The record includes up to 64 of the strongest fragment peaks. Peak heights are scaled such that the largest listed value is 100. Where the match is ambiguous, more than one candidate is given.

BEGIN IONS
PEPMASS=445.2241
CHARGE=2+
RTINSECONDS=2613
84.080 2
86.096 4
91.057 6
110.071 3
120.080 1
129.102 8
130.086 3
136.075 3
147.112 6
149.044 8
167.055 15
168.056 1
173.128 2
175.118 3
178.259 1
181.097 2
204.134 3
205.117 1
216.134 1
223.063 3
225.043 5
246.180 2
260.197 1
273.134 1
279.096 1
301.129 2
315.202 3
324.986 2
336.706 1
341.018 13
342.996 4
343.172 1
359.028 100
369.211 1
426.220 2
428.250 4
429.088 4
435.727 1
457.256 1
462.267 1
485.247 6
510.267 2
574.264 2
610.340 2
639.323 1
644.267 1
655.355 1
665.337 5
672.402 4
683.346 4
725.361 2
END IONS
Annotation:
  129.102 y1-H2O
  147.112 y1
  110.071 imm(H)
  130.086 y1-NH3
  136.075 imm(Y)
  84.080 imm(K-NH3)
  301.129 b2
  246.180 y2
  273.134 a2
  644.267 b5
Peptide: HYVDEVK
P(correct): 0.90
Other possibilities: none
Mods: none
Elemental formula: C40H60N10O13
Theoretical neutral mass: 888.4341 Da
Precursor error: -0.5 ppm
Share of listed intensity explained: 12%
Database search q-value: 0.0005
Measured neutral mass: 888.434 Da
Order taken from the database: H1-Y2, V3-E5

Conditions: Sample details: organism: Saccharomyces cerevisiae. Protein digestion was performed with trypsin. The experiment used HCD for fragmentation.